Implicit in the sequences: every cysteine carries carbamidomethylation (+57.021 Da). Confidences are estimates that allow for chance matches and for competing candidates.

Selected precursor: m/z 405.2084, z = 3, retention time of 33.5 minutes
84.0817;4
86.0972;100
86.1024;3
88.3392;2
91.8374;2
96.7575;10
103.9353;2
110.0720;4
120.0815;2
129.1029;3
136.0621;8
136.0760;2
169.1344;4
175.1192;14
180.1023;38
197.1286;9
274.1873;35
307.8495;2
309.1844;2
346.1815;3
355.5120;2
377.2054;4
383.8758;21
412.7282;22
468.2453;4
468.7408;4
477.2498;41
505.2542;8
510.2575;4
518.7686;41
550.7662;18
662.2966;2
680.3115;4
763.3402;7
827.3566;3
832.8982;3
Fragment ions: 175.1192 y(1) +R; 274.1873 y(2) +V; 377.2054 y(6)^2+; 412.7282 y(7)^2+ +A; 477.2498 y(8)^2+ +E; 550.7662 y(9)^2+ +M(ox); 468.2453 y(8)-H2O^2+; 468.7408 y(8)-NH3^2+; 518.7686 y(9)-CH4SO^2+; 197.1286 b(2)-CH4SO; 383.8758 p-CH4SO^3+; 86.0972 immonium L/I; 110.0720 immonium H
Interpretation: IM(ox)EAHRGEVR
Confidence: confident
Other contenders: none close
Mass error: +0.0 ppm
Intensity explained: 73%
Bonds covered: 6 of 9
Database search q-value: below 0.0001
Protein match: Oligomycin sensitivity conferral protein (TRIADDRAFT_63937, B3RXR9)
Residues whose order the peaks leave open: H5-E8

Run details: Source organism: Trichoplax sp. H2. Experimental condition: material: whole animals. Proteolysis: trypsin. MS/MS on Q Exactive, fragmentation by HCD.